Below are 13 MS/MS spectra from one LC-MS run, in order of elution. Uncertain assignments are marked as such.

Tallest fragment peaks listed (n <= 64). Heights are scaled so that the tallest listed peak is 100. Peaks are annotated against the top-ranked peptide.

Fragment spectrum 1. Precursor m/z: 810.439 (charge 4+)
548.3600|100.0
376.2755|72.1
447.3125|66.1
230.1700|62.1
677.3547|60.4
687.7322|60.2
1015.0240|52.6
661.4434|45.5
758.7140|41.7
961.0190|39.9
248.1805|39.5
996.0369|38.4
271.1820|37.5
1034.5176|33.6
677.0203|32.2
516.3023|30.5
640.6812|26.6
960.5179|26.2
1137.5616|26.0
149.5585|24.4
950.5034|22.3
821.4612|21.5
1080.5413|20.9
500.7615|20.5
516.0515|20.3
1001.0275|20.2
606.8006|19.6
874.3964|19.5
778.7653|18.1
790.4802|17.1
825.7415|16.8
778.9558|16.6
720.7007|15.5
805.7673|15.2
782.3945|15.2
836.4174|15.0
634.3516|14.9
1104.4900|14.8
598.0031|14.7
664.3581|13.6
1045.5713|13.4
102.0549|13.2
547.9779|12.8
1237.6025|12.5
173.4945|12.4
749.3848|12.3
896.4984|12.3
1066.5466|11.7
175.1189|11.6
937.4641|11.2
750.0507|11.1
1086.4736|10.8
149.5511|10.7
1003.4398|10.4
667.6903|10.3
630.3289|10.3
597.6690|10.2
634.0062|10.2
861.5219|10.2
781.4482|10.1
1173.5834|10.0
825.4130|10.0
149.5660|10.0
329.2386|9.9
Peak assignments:
y1: 376.2755
y4: 749.3848
y5: 836.4174
y6: 937.4641
y7: 1034.5176
b9 3+: 597.6690
b10 2+: 960.5179
b10 3+: 640.6812
b11 2+: 996.0369
b11 3+: 664.3581
b12 2+: 1045.5713
imm(E): 102.0549
whole tag: 230.1700
b9 3+ 13C: 598.0031
b10 2+ 13C: 961.0190
Proposed peptide: (tmt)-K(tmt)K(tmt)EC(cam)TPETEEAVLPTSDEEK(tmt) with an M+2 precursor (0.99)
PTMs: a TMT 6/10/11-plex tag on the N-terminus, a TMT 6/10/11-plex tag on K1, a TMT 6/10/11-plex tag on K2, carbamidomethylation on C4 and a TMT 6/10/11-plex tag on K20

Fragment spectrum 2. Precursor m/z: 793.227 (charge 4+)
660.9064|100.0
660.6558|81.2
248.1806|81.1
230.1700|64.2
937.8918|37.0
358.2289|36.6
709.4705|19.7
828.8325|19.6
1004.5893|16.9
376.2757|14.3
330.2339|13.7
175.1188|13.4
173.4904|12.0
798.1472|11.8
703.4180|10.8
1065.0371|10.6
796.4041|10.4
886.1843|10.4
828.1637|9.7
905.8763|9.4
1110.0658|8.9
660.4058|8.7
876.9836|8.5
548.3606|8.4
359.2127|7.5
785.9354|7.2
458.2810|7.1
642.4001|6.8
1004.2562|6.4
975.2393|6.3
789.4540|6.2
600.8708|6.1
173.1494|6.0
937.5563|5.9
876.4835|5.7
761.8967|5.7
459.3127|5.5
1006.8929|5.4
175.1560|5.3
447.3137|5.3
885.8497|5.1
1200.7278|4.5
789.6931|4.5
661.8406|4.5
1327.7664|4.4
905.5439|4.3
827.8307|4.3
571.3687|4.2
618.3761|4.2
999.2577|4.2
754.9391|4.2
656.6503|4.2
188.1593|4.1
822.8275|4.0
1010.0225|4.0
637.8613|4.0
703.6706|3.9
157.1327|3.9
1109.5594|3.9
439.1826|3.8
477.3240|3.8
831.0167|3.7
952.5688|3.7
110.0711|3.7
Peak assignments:
y1: 376.2757
y2: 477.3240
y4: 703.4180
y6 2+: 709.4705
y9 2+: 831.0167
y16 3+: 905.5439
y17 3+: 937.8918
y17 4+: 703.6706
b1: 358.2289
b5: 796.4041
b9 2+: 754.9391
b12 2+: 876.4835
b14 3+: 822.8275
y2-H2O: 459.3127
a1: 330.2339
int. PPED: 439.1826
whole tag: 230.1700
b12 2+ 13C: 876.9836
y16 3+ 13C: 905.8763
Proposed peptide: (tmt)-QPPEDLK(tmt)LEAGDK(tmt)K(tmt)PETK(tmt) with an M+1 precursor (0.90)
PTMs: a TMT 6/10/11-plex tag on the N-terminus, a TMT 6/10/11-plex tag on K7, a TMT 6/10/11-plex tag on K13, a TMT 6/10/11-plex tag on K14 and a TMT 6/10/11-plex tag on K18

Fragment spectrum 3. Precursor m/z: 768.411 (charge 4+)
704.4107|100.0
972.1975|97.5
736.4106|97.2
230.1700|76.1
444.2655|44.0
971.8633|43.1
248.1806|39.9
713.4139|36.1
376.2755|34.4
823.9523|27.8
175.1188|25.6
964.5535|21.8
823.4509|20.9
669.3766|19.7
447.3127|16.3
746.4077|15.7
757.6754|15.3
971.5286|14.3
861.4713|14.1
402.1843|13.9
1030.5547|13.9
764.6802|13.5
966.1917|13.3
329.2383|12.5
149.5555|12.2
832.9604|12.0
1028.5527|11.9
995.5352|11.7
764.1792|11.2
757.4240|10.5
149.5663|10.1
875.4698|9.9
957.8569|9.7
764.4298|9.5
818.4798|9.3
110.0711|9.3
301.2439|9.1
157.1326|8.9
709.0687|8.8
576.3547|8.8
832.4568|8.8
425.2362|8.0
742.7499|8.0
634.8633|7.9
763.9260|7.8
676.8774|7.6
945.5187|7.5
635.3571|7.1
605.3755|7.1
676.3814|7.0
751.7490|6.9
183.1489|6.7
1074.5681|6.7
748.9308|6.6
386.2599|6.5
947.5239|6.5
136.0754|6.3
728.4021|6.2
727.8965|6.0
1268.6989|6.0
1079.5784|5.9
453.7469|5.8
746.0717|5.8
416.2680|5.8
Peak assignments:
y1: 175.1188
y10 2+: 634.8633
y12 2+: 727.8965
y14 2+: 832.9604
y15 2+: 861.4713
y17 2+: 945.5187
y19 2+: 1030.5547
b1: 329.2383
b2: 386.2599
b5: 669.3766
y14-H2O 2+: 823.9523
a1: 301.2439
whole tag: 230.1700
y12 2+ 13C: 728.4021
Proposed peptide: (tmt)-VGP(ox)P(ox)GP(ox)TGAP(ox)GPAGPLGEP(ox)GK(tmt)EGPP(ox)GLR (0.25); or (tmt)-VGP(ox)P(ox)GPTGAP(ox)GP(ox)AGPLGEP(ox)GK(tmt)EGPP(ox)GLR (0.10)
Localization is not certain.

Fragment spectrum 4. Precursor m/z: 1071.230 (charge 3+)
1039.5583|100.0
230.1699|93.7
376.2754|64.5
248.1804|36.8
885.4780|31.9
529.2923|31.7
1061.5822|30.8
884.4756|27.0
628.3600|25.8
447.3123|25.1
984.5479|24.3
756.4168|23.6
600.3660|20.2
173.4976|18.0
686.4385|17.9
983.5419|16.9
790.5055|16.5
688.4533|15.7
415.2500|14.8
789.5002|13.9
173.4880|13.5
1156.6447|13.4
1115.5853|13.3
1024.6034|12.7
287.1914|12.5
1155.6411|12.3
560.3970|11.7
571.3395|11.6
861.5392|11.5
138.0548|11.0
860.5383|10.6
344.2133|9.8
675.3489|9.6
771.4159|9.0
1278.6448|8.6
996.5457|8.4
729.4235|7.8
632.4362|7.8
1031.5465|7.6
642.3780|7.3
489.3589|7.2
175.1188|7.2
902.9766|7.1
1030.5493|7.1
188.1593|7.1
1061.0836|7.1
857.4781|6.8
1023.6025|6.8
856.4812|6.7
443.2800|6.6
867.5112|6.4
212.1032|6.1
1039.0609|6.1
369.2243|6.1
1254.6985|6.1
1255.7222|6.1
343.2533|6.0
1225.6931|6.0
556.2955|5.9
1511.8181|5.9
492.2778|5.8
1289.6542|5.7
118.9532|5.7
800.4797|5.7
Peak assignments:
y1: 376.2754
y4: 686.4385
y5: 800.4797
b5: 675.3489
b11: 1289.6542
whole tag: 230.1699
Proposed peptide: (tmt)-AEASSPGPYLSPETNPASPASAVNPNVK(tmt) with an M+1 precursor (0.85)
PTMs: a TMT 6/10/11-plex tag on the N-terminus and a TMT 6/10/11-plex tag on K28

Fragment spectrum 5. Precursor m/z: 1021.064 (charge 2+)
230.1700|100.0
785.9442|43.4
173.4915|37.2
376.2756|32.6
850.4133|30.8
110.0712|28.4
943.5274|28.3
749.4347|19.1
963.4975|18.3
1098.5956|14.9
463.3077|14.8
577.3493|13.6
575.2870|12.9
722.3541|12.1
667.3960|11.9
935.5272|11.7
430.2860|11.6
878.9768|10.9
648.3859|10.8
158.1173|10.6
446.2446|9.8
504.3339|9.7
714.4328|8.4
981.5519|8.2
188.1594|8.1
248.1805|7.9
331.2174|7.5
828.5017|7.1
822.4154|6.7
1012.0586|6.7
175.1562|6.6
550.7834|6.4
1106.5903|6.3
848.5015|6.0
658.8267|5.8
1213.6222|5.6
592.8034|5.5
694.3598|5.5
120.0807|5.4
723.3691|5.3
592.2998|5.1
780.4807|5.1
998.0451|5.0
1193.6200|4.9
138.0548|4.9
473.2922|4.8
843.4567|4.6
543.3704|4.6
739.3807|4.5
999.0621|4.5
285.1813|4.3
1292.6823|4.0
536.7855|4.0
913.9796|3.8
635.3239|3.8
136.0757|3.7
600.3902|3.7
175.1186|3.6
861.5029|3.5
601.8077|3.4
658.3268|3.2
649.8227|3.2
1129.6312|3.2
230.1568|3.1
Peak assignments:
y1: 376.2756
y2: 463.3077
y3: 577.3493
y4: 648.3859
y5: 749.4347
y6: 848.5015
y7: 935.5272
y8: 1098.5956
y9: 1213.6222
b5: 828.5017
b6: 943.5274
b7: 1106.5903
b8: 1193.6200
b9: 1292.6823
parent-H2O 2+: 1012.0586
imm(Y): 136.0757
whole tag: 230.1700
Proposed peptide: (tmt)-IVADK(lac)DYSVTANSK(tmt) (0.75)

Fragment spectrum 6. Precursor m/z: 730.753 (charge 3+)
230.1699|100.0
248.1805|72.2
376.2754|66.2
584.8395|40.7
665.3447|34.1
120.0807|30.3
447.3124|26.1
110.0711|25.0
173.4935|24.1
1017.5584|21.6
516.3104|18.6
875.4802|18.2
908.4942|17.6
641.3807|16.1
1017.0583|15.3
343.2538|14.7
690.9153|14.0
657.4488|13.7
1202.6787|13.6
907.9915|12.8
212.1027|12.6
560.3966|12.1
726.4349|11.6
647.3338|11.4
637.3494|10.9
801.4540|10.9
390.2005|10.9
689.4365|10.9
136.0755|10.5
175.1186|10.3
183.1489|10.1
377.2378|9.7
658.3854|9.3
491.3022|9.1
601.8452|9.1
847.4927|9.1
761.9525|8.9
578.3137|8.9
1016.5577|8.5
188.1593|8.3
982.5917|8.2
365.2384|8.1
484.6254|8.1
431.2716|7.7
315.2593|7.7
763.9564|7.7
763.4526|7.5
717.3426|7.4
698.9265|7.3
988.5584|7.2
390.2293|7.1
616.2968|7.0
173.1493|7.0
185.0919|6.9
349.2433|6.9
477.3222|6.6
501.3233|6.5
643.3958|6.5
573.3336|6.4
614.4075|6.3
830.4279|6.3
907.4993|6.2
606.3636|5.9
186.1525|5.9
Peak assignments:
y1: 376.2754
y2: 477.3222
y3: 606.3636
y5: 847.4927
y7 2+: 516.3104
b15 2+: 907.4993
whole tag: 230.1699
Proposed peptide: (tmt)-ATDVEGRLSALLQETK(tmt) with an M+1 precursor (0.25); or (tmt)-PGK(tmt)DC(cam)LGSAQRADK(tmt) (0.20)
The evidence is split between these peptides.

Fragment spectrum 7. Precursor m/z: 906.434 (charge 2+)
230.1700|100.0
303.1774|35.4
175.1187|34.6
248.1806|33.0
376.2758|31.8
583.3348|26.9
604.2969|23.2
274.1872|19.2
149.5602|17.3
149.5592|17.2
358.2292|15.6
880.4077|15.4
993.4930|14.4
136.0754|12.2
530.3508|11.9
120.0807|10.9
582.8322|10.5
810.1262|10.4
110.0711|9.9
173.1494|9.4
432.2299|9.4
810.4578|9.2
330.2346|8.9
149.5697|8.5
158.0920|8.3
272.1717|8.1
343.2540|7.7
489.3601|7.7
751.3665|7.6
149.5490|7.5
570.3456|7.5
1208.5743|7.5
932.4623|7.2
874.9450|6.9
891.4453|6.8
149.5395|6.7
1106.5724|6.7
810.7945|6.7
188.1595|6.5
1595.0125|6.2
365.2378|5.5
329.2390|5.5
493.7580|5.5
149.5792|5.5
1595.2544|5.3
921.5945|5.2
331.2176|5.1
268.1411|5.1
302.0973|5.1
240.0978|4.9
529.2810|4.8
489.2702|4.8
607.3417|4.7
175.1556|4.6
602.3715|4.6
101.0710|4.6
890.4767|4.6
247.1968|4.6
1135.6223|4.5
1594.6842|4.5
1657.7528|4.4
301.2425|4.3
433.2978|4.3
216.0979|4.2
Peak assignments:
y1: 175.1187
y3: 303.1774
y8: 932.4623
y10: 1208.5743
b1: 358.2292
b2: 489.2702
b3: 604.2969
b4: 751.3665
b5: 880.4077
b6: 993.4930
b7: 1106.5724
y1-NH3: 158.0920
a1: 330.2346
imm(Q): 101.0710
imm(F): 120.0807
whole tag: 230.1700
Proposed peptide: (tmt)-QMDFELLC(cam)QN(deam)GAR (0.99)
PTMs: a TMT 6/10/11-plex tag on the N-terminus, carbamidomethylation on C8 and deamidation on N10

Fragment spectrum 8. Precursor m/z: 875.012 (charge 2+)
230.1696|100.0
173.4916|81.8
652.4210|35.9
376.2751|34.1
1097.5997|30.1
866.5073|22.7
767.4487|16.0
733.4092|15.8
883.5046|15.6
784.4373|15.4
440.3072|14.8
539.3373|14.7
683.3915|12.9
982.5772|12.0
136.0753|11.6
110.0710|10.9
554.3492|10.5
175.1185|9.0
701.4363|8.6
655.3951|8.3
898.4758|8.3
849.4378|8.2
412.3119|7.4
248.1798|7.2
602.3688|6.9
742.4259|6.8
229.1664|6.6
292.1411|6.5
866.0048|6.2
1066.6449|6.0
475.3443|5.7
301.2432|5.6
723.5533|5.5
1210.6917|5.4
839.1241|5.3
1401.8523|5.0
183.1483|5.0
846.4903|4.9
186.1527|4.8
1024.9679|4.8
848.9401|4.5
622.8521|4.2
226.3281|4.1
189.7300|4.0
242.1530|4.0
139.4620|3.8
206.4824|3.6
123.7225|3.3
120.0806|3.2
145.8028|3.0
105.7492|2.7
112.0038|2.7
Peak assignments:
y1: 376.2751
y2: 539.3373
y3: 652.4210
y4: 767.4487
y5: 866.5073
y7: 1066.6449
b2: 440.3072
b3: 554.3492
b4: 683.3915
b5: 784.4373
b6: 883.5046
b7: 982.5772
b8: 1097.5997
b9: 1210.6917
a2: 412.3119
a4: 655.3951
parent-H2O 2+: 866.0048
imm(Y): 136.0753
whole tag: 230.1696
Proposed peptide: (tmt)-PLNETVVDLYK(tmt) (0.99)
PTMs: a TMT 6/10/11-plex tag on the N-terminus and a TMT 6/10/11-plex tag on K11

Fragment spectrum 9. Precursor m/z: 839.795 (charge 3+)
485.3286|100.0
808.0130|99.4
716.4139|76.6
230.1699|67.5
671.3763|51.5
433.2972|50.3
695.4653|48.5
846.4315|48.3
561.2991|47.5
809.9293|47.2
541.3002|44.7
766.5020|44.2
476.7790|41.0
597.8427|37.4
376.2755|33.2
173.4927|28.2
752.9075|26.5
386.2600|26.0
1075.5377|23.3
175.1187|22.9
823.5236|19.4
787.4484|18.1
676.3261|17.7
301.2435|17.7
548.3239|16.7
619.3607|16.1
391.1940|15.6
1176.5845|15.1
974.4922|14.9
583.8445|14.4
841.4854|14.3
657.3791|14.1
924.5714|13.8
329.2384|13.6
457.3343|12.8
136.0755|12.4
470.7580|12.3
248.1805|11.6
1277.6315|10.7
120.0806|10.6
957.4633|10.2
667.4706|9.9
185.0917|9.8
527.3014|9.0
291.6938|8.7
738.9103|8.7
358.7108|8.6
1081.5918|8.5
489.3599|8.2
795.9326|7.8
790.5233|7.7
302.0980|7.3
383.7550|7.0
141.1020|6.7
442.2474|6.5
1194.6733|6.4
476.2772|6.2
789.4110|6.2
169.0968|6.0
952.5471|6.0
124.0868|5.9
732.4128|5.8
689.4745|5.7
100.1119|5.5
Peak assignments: -
Proposed peptide: unidentified

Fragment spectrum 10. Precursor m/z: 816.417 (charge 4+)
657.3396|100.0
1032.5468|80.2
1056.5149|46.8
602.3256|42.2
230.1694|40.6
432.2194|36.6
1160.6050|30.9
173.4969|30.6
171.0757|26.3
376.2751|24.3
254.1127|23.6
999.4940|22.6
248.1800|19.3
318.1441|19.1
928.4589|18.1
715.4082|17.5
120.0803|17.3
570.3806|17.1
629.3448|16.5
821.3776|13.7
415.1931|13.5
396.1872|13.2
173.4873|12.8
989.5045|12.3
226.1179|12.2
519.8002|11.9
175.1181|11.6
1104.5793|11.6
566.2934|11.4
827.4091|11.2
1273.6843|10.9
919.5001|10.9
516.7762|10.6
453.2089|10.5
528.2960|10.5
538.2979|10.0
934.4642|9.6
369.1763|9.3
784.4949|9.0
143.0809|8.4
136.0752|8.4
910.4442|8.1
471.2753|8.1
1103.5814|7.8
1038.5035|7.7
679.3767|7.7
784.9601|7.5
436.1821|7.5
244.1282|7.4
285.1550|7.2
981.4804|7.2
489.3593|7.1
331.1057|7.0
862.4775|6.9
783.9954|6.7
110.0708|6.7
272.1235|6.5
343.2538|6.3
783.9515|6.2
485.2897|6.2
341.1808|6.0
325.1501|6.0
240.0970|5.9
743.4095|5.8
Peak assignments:
y1: 175.1181
y4: 432.2194
y6: 602.3256
y7: 715.4082
y8: 862.4775
y9: 919.5001
y10: 1032.5468
y10 2+: 516.7762
y11: 1103.5814
y12: 1160.6050
y13: 1273.6843
b3: 471.2753
b4: 528.2960
b5: 657.3396
b7: 827.4091
b8: 928.4589
b9: 999.4940
b10: 1056.5149
y4-NH3: 415.1931
b8-H2O: 910.4442
b9-H2O: 981.4804
b10-H2O: 1038.5035
a5: 629.3448
int. P(ox)G-CO: 143.0809
int. P(ox)G: 171.0757
int. PQ: 226.1179
int. P(ox)GT-H2O: 254.1127
int. P(ox)GT: 272.1235
int. P(ox)GF: 318.1441
int. GPP(ox)G: 325.1501
int. GLP(ox)G: 341.1808
int. PP(ox)GT: 369.1763
int. P(ox)GPQ: 396.1872
int. P(ox)GPQG: 453.2089
int. P(ox)GPQGI: 566.2934
imm(F): 120.0803
whole tag: 230.1694
Proposed peptide: (tmt)-GPSGEP(ox)GTAGPP(ox)GTP(ox)GPQGILGAP(ox)GFLGLP(ox)GSR (0.60)

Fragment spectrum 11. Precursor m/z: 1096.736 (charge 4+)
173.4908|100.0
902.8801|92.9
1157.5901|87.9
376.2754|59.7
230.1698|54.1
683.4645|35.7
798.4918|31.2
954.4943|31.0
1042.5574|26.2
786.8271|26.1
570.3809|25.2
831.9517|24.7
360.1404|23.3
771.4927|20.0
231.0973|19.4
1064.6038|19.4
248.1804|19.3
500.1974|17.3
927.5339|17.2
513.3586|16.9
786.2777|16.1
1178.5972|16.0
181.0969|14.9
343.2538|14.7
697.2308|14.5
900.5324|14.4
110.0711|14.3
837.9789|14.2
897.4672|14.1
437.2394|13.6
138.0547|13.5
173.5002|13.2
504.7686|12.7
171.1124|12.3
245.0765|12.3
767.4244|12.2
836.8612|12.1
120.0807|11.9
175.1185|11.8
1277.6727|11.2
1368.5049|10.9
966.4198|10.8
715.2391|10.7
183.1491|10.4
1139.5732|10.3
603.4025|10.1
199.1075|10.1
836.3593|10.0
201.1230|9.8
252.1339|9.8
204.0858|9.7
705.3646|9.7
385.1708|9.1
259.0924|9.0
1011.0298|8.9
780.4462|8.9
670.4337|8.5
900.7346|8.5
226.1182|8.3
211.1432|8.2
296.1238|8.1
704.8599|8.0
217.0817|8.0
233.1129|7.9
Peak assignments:
y2: 233.1129
y8: 966.4198
y16 2+: 902.8801
b1: 343.2538
b3: 513.3586
b4: 570.3809
b5: 683.4645
b6: 798.4918
b7: 927.5339
b8: 1042.5574
b9: 1157.5901
b9-H2O: 1139.5732
int. TEE: 360.1404
int. DPTA: 385.1708
int. PPLE: 437.2394
int. PTADD: 500.1974
whole tag: 230.1698
Proposed peptide: (tmt)-LGLGIDEDDPTADDSSAAVTEEM(ox)PPLEGDDDTSRMEEVD with an M+2 precursor (0.75); or (tmt)-LGLGIDEDDP(ox)TADDSSAAVTEEMPPLEGDDDTSRMEEVD with an M+2 precursor (0.10)
Localization is not certain.

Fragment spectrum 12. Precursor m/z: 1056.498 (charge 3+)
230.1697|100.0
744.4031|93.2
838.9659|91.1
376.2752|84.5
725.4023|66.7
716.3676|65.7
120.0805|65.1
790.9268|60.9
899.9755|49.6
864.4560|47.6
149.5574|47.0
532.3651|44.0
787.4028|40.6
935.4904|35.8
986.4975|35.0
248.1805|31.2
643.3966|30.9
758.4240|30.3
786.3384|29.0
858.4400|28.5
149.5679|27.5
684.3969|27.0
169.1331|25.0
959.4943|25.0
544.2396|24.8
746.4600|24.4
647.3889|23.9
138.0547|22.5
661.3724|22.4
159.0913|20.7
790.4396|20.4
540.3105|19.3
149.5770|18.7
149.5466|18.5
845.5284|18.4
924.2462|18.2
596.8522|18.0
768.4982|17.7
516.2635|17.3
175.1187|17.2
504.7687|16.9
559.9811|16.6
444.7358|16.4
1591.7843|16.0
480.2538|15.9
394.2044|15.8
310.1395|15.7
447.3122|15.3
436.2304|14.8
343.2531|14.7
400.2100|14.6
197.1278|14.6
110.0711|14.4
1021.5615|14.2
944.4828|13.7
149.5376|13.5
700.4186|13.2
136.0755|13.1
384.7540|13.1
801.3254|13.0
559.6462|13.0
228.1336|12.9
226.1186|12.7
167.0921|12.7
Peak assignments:
b1: 343.2531
b4: 643.3966
b5: 700.4186
b7: 944.4828
y7-NH3: 716.3676
imm(Y): 136.0755
imm(W): 159.0913
whole tag: 230.1697
Proposed peptide: (tmt)-ISNVGEDSC(cam)TVQWEPPAYDGGQPVLGY (0.60)

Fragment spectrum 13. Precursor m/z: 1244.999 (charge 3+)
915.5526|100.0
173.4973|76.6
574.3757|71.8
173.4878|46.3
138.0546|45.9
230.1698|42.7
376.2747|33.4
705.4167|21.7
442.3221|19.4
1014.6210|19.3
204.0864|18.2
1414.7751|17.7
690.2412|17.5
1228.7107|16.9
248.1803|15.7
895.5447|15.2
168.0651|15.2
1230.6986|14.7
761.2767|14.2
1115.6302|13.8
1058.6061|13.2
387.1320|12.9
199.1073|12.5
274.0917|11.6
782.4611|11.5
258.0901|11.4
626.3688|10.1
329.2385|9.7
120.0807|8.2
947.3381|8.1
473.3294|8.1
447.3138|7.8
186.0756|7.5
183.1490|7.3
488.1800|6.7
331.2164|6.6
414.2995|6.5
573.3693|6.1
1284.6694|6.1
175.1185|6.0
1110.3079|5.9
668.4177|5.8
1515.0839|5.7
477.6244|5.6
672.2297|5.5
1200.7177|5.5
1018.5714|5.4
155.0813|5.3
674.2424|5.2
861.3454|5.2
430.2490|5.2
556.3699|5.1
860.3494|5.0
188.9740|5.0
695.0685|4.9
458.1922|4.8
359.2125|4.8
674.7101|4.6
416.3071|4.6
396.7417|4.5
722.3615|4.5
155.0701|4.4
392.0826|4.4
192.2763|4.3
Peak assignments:
y1: 376.2747
y3: 574.3757
y4: 705.4167
y6: 915.5526
y7: 1014.6210
y9: 1230.6986
b1: 329.2385
b2: 442.3221
b4: 668.4177
b5: 782.4611
b6: 895.5447
b7: 1058.6061
b8: 1115.6302
b9: 1228.7107
b11: 1414.7751
y3-H2O: 556.3699
a9: 1200.7177
int. PT: 199.1073
int. PC(cam): 258.0901
int. EPC(cam): 387.1320
int. PC(cam)ET: 488.1800
int. PC(cam)ETSD: 690.2412
whole tag: 230.1698
Proposed peptide: (tmt)-VLPENIYGIGEPC(cam)ETSDAVLISEVPLMPTK(tmt) with an M+3 precursor (0.99)
PTMs: a TMT 6/10/11-plex tag on the N-terminus, carbamidomethylation on C13 and a TMT 6/10/11-plex tag on K30

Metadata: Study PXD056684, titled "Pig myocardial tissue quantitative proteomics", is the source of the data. Organism(s): Sus scrofa domesticus. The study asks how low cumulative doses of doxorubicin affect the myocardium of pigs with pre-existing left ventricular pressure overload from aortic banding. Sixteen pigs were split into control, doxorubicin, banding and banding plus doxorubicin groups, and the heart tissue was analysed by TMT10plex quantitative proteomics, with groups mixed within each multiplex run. Conditions of this sample: strain: Large White; material: myocardial tissue. Proteins were cut into peptides with trypsin. Spectra were acquired by HCD fragmentation; the instrument was Orbitrap Fusion.